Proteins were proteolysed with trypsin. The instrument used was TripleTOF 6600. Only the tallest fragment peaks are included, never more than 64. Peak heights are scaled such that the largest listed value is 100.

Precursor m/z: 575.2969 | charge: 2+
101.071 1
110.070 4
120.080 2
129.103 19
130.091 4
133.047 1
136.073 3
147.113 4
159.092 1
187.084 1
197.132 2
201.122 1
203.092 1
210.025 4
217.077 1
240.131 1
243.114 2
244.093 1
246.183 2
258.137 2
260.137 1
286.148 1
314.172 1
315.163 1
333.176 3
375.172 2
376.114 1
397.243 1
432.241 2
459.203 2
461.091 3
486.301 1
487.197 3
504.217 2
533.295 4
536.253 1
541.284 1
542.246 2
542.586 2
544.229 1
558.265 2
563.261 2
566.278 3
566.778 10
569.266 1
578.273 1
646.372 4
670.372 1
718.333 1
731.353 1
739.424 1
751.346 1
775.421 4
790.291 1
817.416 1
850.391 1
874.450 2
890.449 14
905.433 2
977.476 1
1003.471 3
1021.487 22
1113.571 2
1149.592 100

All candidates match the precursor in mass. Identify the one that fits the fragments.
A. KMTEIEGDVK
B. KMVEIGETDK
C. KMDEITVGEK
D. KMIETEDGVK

Choice C, KMDEITVGEK. Matched b and y ions: 5 for A, 4 for B, 14 for C and 5 for D.

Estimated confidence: 99%
Assigned peaks:
m/z 129.103: y1-H2O
m/z 147.113: y1
m/z 243.114: b2-NH3
m/z 315.163: y3-H2O
m/z 333.176: y3
m/z 375.172: b3
m/z 432.241: y4
m/z 504.217: b4
m/z 533.295: y5
m/z 566.278: precursor-H2O++
m/z 566.778: precursor-NH3++
m/z 646.372: y6
m/z 718.333: b6
m/z 775.421: y7
m/z 817.416: b7
m/z 874.450: b8
m/z 890.449: y8
m/z 1003.471: b9
m/z 1021.487: y9